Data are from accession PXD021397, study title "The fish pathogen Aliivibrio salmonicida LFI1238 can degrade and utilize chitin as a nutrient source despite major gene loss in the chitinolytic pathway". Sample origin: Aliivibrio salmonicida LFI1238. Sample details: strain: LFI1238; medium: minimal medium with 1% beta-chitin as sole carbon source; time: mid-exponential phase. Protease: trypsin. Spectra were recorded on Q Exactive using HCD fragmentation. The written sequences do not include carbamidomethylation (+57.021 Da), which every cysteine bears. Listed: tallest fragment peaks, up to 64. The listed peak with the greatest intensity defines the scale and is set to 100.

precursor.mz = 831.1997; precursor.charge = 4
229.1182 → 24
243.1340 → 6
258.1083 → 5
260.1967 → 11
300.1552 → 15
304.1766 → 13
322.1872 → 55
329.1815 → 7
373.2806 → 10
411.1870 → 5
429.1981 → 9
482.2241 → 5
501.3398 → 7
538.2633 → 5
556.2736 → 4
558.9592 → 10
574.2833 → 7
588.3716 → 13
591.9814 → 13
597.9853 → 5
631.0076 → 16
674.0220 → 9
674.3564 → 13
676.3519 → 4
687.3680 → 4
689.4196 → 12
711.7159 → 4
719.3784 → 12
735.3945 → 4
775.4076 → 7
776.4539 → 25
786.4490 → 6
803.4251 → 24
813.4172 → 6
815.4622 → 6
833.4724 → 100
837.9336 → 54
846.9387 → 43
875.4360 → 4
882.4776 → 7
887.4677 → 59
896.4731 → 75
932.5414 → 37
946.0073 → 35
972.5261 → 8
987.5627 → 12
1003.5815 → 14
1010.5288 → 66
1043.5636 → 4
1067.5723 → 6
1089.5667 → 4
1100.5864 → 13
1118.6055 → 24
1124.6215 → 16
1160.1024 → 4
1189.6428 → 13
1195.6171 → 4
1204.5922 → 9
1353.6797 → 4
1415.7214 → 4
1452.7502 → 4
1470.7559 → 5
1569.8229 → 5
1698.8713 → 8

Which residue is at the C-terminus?
That is lysine (K).

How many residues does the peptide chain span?
The peptide has 33 residues.

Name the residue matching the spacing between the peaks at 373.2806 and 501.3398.
gap=128.0592; residue=glutamine (Q); residue mass=128.0586

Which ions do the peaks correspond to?
m/z 260.1967: y2
m/z 373.2806: y3
m/z 501.3398: y4
m/z 588.3716: y5
m/z 689.4196: y6
m/z 776.4539: y7
m/z 833.4724: y8
m/z 932.5414: y9
m/z 1003.5815: y10
m/z 1118.6055: y11
m/z 1189.6428: y12
m/z 815.4622: y16++
m/z 322.1872: b3
m/z 775.4076: b8
m/z 987.5627: b10
m/z 1124.6215: b11
m/z 719.3784: b14++
m/z 803.4251: b16++
m/z 846.9387: b17++
m/z 896.4731: b18++
m/z 597.9853: b18+++
m/z 946.0073: b19++
m/z 631.0076: b19+++
m/z 1010.5288: b20++
m/z 674.0220: b20+++
m/z 711.7159: b21+++
m/z 735.3945: b22+++
m/z 1160.1024: b23++
m/z 1195.6171: b24++
m/z 1100.5864: y11-H2O
m/z 304.1766: b3-H2O
m/z 837.9336: b17-H2O++
m/z 887.4677: b18-H2O++
m/z 229.1182: int VE
m/z 243.1340: int EL
m/z 258.1083: int DAA
m/z 300.1552: int LAD
m/z 329.1815: int SQL
m/z 411.1870: int PESP
m/z 429.1981: int ELAD
m/z 482.2241: int PESPA
m/z 674.3564: b20+++ M+1

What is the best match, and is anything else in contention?
ALHPDAAVLVHPESPASVVELADAVGSTSQLIK
Probability correct: 0.99
Runners-up: n/a

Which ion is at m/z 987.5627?
The peak at m/z 987.5627 is the ion b10, which here means the first 10 residues (ALHPDAAVLV), charge 1+.

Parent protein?
Quinolinate synthase (nadA, B6EGK6), residues 216 to 248.

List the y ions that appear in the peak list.
y2, y3, y4, y5, y6, y7, y8, y9, y10, y11, y12 and y16.

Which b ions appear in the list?
b3, b8, b10, b11, b14, b16, b17, b18, b19, b20, b21, b22, b23 and b24.